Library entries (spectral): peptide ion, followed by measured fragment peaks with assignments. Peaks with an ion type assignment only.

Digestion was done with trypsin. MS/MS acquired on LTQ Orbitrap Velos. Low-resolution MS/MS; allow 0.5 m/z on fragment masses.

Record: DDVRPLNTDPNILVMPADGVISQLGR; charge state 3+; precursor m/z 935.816
473.36 4 y_4
557.04 25 y_11(2+)
560.35 17 y_5
561.35 4 y_5 13C
622.54 17 y_12(2+)
672.04 5 y_13(2+)
673.39 17 y_6
674.41 10 y_6 13C
728.60 5 y_14(2+)
732.60 32 b_13(2+)
782.11 99 b_14(2+)
829.55 15 y_8
830.61 7 y_8 13C
847.64 75 b_15(2+)
890.67 8 y_17(2+)
911.60 7 b_8
912.76 4 b_8 13C
944.55 10 y_9
1015.55 5 y_10
1026.52 7 b_9
1027.54 4 b_9 13C
1067.24 15 b_20(2+)
1112.62 100 y_11
1113.59 54 y_11 13C
1123.77 14 b_21(2+)
1167.32 8 b_22(2+)
1231.26 7 b_23(2+)
1243.61 39 y_12
1244.62 24 y_12 13C
1287.87 15 b_24(2+)
1342.71 9 y_13
1343.78 7 y_13 13C
1350.69 4 b_12
1562.75 7 b_14
1563.81 6 b_14 13C
1693.86 7 b_15
1694.82 7 b_15 13C
Conf.: confident